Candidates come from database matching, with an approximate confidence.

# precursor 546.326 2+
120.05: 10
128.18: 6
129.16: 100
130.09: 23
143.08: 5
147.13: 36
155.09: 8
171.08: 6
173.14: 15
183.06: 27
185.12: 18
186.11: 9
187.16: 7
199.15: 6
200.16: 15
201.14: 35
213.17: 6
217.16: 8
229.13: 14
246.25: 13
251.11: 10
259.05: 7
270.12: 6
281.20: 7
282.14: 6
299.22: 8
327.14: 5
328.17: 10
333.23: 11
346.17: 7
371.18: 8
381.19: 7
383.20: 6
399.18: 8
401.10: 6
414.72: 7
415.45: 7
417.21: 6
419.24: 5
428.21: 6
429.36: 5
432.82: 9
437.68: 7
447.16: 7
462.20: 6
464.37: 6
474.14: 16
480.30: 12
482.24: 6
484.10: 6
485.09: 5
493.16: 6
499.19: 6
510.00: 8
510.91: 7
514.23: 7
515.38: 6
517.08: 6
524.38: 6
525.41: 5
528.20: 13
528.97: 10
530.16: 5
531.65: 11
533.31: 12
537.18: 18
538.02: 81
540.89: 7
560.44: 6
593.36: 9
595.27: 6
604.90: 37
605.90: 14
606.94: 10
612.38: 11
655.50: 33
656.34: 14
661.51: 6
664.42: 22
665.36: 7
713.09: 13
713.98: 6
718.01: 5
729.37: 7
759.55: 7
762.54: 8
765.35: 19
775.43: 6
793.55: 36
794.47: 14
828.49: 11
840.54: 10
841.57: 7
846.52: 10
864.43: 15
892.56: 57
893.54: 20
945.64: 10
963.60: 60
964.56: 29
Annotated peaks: 120.05 is imm. F, 129.16 is y1-18, 147.13 is y1, 183.06 is b2-17, 200.16 is b2, 246.25 is y2, 281.20 is b3-18, 299.22 is b3, 333.23 is y3, 428.21 is b4, 480.30 is y4, 593.36 is y5, 612.38 is b6, 664.42 is y6, 665.36 is y6 iso1, 759.55 is b7, 775.43 is y7-18, 793.55 is y7, 794.47 is y7 iso1, 828.49 is b8-18, 846.52 is b8, 892.56 is y8, 893.54 is y8 iso1, 945.64 is b9, 963.60 is y9, 964.56 is y9 iso1
Candidate peptides:
  KAVEALFSVK (prob. 0.99)
Mods: none | Elemental formula: C51H86N12O14 | Calculated monoisotopic mass: 1090.6386 Da | Cleavages seen: 9 of 9 | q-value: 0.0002 | Organism: Ruminiclostridium cellulolyticum | Precursor neutral mass: 1090.637 Da | Order not fixed by the main ion series: none

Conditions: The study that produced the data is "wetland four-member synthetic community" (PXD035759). Recorded for this sample: organism: Ruminiclostridium cellulolyticum + Desulfovibrio vulgaris + Methanospirillum hungatei + Methanosaeta concilii; strain: H10 + Hildenborough + JF-1 + GP6; material: cells (quad-culture cell pellet); medium: modified VM medium with 10 g/L cellulose. Cleaved with trypsin. The peptide ions were fragmented by HCD; the mass spectrometer was LTQ Orbitrap Elite. Expect fragment mass errors of up to 0.5 m/z.